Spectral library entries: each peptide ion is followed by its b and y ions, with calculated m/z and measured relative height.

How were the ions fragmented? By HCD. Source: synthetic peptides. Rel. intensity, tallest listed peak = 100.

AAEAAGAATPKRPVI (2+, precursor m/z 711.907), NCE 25
[143.0815,14] "b2"
[272.1241,34] "b3"
[328.2231,20] "y3"
[343.1612,35] "b4"
[414.1983,31] "b5"
[441.2820,3] "y8 2+"
[471.2198,19] "b6"
[476.8005,5] "y9 2+"
[484.3242,13] "y4"
[505.3113,33] "y10 2+"
[540.8298,33] "y11 2+"
[542.2569,39] "b7"
[548.2989,13] "b12 2+"
[576.3484,50] "y12 2+"
[612.4191,3] "y5"
[613.2940,25] "b8"
[640.8697,46] "y13 2+"
[646.3595,34] "b14 2+"
[676.3882,10] "y14 2+"
[709.4719,100] "y6"
[714.3417,33] "b9"
[810.5196,57] "y7"
[881.5567,59] "y8"
[952.5938,22] "y9"
[1009.6153,81] "y10"
[1080.6523,34] "y11"
[1095.5906,18] "b12"
[1151.6896,10] "y12"
[1280.7321,2] "y13"

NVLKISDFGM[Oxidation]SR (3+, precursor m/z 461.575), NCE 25
[175.1190,5] "y1"
[205.0968,3] "y3 2+"
[228.1525,2] "b4 2+"
[233.6076,6] "y4 2+"
[262.1510,9] "y2"
[284.6945,2] "b5 2+"
[307.1418,25] "y5 2+"
[364.6552,4] "y6 2+"
[385.7240,4] "b7 2+"
[408.1713,3] "y7 2+"
[409.1864,12] "y3"
[455.2976,19] "b4"
[464.7133,6] "y8 2+"
[466.2079,100] "y4"
[528.7607,8] "y9 2+"
[568.3817,11] "b5"
[585.3028,2] "y10 2+"
[613.2762,44] "y5"
[634.8370,10] "y11 2+"
[655.4138,5] "b6"
[728.3032,25] "y6"
[770.4407,20] "b7"
[815.3352,49] "y7"
[917.5091,2] "b8"
[928.4193,14] "y8"

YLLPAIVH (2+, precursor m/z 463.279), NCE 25
[156.0768,14] "y1"
[255.1452,13] "y2"
[268.6632,13] "y5 2+"
[277.1547,97] "b2"
[325.2052,18] "y6 2+"
[368.2292,3] "y3"
[390.2387,12] "b3"
[439.2664,4] "y4"
[536.3191,100] "y5"
[649.4032,64] "y6"
[762.4872,9] "y7"

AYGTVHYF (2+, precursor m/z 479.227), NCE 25
[166.0863,7] "y1"
[235.1077,23] "b2"
[292.1292,3] "b3"
[329.1496,3] "y2"
[443.7083,12] "y7 2+"
[466.2085,12] "y3"
[565.2769,6] "y4"
[629.3042,1] "b6"
[666.3246,6] "y5"
[723.3461,100] "y6"
[886.4094,8] "y7"